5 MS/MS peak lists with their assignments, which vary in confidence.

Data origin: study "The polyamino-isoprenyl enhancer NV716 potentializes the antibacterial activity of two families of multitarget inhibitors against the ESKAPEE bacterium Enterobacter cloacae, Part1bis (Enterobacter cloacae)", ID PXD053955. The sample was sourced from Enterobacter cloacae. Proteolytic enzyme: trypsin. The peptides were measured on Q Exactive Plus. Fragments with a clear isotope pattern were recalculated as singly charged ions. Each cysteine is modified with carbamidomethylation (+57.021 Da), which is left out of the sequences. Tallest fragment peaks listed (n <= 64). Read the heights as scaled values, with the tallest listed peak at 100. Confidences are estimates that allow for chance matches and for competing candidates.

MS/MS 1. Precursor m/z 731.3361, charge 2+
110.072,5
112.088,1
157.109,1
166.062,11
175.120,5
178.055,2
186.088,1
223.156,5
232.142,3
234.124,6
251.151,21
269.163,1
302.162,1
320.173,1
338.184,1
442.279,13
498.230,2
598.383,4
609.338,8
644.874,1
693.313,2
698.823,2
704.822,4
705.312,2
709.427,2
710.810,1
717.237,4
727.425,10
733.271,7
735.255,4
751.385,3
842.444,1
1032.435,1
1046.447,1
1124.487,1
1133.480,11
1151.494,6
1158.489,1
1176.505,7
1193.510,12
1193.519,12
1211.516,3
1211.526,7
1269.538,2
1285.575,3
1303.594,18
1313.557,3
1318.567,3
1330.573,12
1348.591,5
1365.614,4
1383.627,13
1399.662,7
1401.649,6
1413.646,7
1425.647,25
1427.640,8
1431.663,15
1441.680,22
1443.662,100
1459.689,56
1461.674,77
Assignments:
175.120 → y1
232.142 → y2
442.279 → y4
598.383 → y5
727.425 → y6
842.444 → y7
498.230 → y8++
1124.487 → y9
1211.526 → y10
1348.591 → y11
251.151 → b2
338.184 → b3
735.255 → b6
157.109 → y1-H2O
1193.510 → y10-H2O
1330.573 → y11-H2O
320.173 → b3-H2O
1269.538 → b11-H2O
223.156 → a2
1461.674 → p
110.072 → imm H
112.088 → imm R-NH3
Candidates:
  IHSEEDERPIGR, carrying an aluminium ion in place of three protons (+23.958 Da) at an undetermined site, 0.90
Species: Enterobacter cloacae; Observed mass: 1460.658 Da

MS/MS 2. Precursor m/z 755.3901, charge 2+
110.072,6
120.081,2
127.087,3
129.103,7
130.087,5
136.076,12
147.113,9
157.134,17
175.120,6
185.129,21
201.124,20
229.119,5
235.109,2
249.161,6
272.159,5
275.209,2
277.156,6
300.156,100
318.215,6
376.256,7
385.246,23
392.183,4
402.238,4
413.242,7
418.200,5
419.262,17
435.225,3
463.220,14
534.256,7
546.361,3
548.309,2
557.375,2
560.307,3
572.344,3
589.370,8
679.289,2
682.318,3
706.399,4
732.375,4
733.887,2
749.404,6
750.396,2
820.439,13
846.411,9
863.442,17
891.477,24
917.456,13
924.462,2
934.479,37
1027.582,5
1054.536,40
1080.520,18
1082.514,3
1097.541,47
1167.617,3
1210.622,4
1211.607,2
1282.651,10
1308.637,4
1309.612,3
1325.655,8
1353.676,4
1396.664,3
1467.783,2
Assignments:
147.113 → y1
318.215 → y2
419.262 → y3
589.370 → y5
749.404 → y6
863.442 → y7
934.479 → y8
1097.541 → y9
1210.622 → y10
1325.655 → y11
185.129 → b2
300.156 → b3
413.242 → b4
129.103 → y1-H2O
130.087 → y1-NH3
402.238 → y3-NH3
572.344 → y5-NH3
732.375 → y6-NH3
846.411 → y7-NH3
917.456 → y8-NH3
1080.520 → y9-NH3
1308.637 → y11-NH3
157.134 → a2
272.159 → a3
385.246 → a4
201.124 → DI-CO internal
229.119 → DI internal
235.109 → YA internal
249.161 → IY-CO internal
277.156 → IY internal
392.183 → DIY internal
463.220 → ADIY internal
136.076 → imm Y
Candidates:
  IADIYANCGITK[+43.0058]K, 0.90
Calculated monoisotopic mass: 1508.7657 Da; Explained intensity: 72%; Bonds covered: 10 of 12; Species: Enterobacter cloacae; Observed mass: 1508.766 Da

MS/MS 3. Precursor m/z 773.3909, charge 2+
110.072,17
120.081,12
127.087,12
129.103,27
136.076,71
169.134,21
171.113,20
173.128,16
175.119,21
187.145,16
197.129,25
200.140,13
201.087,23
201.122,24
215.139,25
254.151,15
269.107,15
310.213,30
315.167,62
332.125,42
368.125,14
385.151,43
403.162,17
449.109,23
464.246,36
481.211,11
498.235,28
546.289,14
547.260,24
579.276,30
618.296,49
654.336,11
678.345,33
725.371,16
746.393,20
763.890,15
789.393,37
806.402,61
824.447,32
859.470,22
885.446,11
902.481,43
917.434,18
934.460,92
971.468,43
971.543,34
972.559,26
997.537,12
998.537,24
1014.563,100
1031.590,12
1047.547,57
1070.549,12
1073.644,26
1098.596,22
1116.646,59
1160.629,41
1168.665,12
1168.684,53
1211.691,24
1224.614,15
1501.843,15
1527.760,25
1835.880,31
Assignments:
269.107 → b2
654.336 → b5
725.371 → b6
824.447 → b7
971.468 → b8
1070.549 → b9
1224.614 → b11-H2O
110.072 → imm H
Candidates:
  MHTIK[+43.0058]AVM[+15.9949]VATLGD, 0.40
Observed mass: 1544.767 Da

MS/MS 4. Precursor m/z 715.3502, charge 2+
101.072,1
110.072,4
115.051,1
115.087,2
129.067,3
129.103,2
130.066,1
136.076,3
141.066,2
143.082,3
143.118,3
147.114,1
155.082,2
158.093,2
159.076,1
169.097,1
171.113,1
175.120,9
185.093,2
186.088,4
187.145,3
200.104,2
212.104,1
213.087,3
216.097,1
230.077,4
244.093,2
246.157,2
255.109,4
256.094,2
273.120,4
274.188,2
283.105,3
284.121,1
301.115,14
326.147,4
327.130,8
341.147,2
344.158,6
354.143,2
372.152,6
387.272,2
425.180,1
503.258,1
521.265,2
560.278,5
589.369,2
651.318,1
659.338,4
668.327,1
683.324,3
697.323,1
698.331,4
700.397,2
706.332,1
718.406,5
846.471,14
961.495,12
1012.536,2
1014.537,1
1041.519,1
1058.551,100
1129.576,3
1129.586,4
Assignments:
175.120 → y1
274.188 → y2
387.272 → y3
589.369 → y5
718.406 → y6
846.471 → y7
961.495 → y8
1058.551 → y9
1129.586 → y10
651.318 → y12++
129.067 → b2
186.088 → b3
301.115 → b4
372.152 → b5
700.397 → y6-H2O
1041.519 → y9-NH3
521.265 → y9-NH3++
283.105 → b4-H2O
354.143 → b5-H2O
101.072 → a2
158.093 → a3
273.120 → a4
344.158 → a5
115.051 → GG internal
169.097 → AP internal
185.093 → PD-CO internal
213.087 → PD internal
216.097 → DQ-CO internal
230.077 → GGD internal
244.093 → DQ internal
341.147 → PDQ internal
Candidates:
  AGGDAPDQT[+27.9949]TTIVR, 0.80
Observed mass: 1428.686 Da

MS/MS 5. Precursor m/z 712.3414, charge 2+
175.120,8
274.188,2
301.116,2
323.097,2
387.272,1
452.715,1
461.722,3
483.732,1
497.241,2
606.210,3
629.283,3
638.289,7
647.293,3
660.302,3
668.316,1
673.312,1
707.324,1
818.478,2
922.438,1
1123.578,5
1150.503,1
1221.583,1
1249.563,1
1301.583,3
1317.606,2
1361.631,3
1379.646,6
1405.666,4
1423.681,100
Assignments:
175.120 → y1
274.188 → y2
387.272 → y3
818.478 → y7
323.097 → b4
606.210 → b7
1150.503 → b12
1249.563 → b13
1221.583 → y11-NH3
668.316 → y13-NH3++
1423.681 → p
Candidates:
  AGGDAPDQTTTIVR, carrying a sodium ion in place of a proton (+21.982 Da) at an undetermined site, 0.40
Observed mass: 1422.668 Da